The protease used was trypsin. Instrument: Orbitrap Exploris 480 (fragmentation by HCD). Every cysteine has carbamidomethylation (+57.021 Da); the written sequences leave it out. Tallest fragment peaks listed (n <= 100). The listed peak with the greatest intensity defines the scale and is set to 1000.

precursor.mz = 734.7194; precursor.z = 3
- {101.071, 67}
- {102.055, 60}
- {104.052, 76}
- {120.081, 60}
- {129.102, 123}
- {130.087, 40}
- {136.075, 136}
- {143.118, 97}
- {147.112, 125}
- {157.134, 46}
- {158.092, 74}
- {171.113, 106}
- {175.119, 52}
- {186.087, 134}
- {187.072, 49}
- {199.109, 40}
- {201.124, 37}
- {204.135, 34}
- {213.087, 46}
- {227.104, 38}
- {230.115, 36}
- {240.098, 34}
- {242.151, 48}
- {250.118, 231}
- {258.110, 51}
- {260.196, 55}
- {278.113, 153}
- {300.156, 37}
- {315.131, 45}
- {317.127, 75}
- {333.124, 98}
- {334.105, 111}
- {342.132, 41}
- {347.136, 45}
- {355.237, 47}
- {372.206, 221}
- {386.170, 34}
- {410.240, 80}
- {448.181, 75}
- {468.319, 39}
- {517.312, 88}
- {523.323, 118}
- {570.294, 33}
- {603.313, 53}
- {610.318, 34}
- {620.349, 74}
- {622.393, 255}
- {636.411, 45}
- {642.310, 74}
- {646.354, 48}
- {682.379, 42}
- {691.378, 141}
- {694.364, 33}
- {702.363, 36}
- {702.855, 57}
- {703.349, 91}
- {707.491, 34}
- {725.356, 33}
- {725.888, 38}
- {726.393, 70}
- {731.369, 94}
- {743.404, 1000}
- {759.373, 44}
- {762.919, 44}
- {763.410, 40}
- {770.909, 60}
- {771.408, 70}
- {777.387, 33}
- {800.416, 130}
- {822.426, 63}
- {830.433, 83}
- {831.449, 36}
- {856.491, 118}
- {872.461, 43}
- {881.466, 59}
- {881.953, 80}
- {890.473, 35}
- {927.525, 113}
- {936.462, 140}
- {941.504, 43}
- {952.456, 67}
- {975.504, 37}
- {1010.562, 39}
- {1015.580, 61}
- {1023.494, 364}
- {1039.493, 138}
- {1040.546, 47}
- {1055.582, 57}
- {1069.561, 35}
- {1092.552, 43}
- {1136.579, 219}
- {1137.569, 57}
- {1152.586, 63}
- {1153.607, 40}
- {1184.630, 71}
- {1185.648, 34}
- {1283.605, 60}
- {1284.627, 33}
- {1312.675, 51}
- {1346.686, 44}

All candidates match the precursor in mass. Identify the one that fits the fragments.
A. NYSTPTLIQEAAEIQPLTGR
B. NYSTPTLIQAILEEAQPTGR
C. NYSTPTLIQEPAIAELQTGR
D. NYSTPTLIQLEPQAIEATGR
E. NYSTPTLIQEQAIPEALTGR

Choice E (NYSTPTLIQEQAIPEALTGR).

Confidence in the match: 0.99
Assigned peaks:
101.071 → immonium Q
102.055 → immonium E
136.075 → immonium Y
158.092 → y1-NH3+
175.119 → y1+
250.118 → a2+
278.113 → b2+
300.156 → internal-TPT
347.136 → b3-H2O+
355.237 → internal-LIQ
372.206 → y7++
386.170 → internal-QEQ
410.240 → internal-QAIP
448.181 → b4-H2O+
517.312 → y5+
646.354 → y6+
682.379 → internal-PTLIQE
743.404 → y7+
759.373 → b7-H2O+
777.387 → b7+
856.491 → y8+
872.461 → b8-H2O+
890.473 → b8+
927.525 → y9+
1055.582 → y10+
1184.630 → y11+
1312.675 → y12+
Probable second peptide in the scan: NAM(ox)LSNMACSLIK (2+), giving y1+ 147.112, b2+ 186.087, y2+ 260.196, b3+ 333.124, y6+ 691.378, y7+ 822.426, y8+ 936.462, y9+ 1023.494, y10+ 1136.579